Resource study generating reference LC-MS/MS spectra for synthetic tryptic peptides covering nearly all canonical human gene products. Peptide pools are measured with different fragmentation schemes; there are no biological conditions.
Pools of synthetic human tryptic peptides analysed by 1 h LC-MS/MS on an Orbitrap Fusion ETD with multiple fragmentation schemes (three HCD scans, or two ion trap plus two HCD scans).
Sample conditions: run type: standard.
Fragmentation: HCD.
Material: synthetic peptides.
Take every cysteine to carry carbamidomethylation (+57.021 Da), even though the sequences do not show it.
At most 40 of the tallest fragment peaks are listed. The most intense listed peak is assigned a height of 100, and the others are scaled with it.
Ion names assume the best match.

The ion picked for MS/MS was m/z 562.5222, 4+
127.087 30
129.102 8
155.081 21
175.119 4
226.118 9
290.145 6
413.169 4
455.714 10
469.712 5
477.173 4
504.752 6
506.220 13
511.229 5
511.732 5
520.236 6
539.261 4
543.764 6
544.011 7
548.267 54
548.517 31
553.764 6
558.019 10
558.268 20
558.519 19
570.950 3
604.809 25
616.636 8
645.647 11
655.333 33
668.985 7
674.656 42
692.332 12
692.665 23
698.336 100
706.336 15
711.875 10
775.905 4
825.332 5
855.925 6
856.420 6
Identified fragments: 175.12 is y1 +R, 290.15 is y2 +D, 506.22 is y4 +SE, 706.34 is y6 +TV, 504.75 is y9(2+) +SSK, 548.27 is y10(2+) +S, 604.81 is y11(2+) +L, 655.33 is y12(2+) +T, 711.88 is y13(2+) +L, 775.91 is y14(2+) +Q, 855.93 is y15(2+) +C, 570.95 is y15(3+), 616.64 is y16(3+) +H, 645.65 is y17(3+) +S, 674.66 is y18(3+) +S, 698.34 is y19(3+) +A, 155.08 is b2 +GP, 226.12 is b3 +A, 825.33 is b8, 413.17 is b8(2+), 469.71 is b9(2+) +L, 520.24 is b10(2+) +T, 539.26 is y10-H2O(2+), 511.23 is b10-H2O(2+), 127.09 is a2, 558.02 is p-H2O(4+), 558.27 is p-NH3(4+), 511.73 is b10-H2O(2+) isotope, 558.52 is p-NH3(4+) isotope, 856.42 is y15(2+) isotope
Assignment: GPASSHCQLTLSSSKTVSEDR
How sure: 99%
Chemical formula: C90H151N29O36S; Theoretical neutral mass: 2246.0597 Da; Mass error: -0.0 ppm; Share of listed intensity explained: 81%; Precursor neutral mass: 2246.060 Da; Residues the ladder does not order: G1-P2, S13-K15, T16-V17, S18-E19